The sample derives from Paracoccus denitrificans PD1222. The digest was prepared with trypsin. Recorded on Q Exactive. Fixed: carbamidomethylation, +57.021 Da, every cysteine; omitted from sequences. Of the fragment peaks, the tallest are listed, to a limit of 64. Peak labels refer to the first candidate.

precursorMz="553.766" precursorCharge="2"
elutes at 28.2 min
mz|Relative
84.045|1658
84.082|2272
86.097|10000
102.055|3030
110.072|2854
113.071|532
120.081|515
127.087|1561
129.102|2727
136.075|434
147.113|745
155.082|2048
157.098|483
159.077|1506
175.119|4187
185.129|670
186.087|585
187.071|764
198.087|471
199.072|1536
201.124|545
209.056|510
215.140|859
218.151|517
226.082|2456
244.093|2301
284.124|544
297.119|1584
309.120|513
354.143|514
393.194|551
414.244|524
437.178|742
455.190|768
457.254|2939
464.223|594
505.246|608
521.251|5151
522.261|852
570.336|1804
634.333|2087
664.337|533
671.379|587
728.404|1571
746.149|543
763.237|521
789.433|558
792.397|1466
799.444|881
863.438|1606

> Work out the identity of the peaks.
175.119 y1, 393.194 y3, 464.223 y4, 521.251 y5, 634.333 y6, 792.397 y8, 863.438 y9, 244.093 b2, 457.254 y5-CH4SO, 570.336 y6-CH4SO, 671.379 y7-CH4SO, 728.404 y8-CH4SO, 799.444 y9-CH4SO, 226.082 b2-H2O, 297.119 b3-H2O, 354.143 b4-H2O, 455.190 b5-H2O, 102.055 a1, 159.077 int GT, 186.087 int NA, 215.140 int TL, 84.045 Imm-E-H2O, 86.097 Imm-L/I

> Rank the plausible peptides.
ENAGTLGAAM(+15.99)R
P(correct): 99%

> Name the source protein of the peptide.
3,4-dihydroxy-2-butanone 4-phosphate synthase (ribB, A1B2B1), residues 283 to 293.

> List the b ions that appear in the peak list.
b2.

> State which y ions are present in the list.
y1, y3, y4, y5, y6, y8 and y9.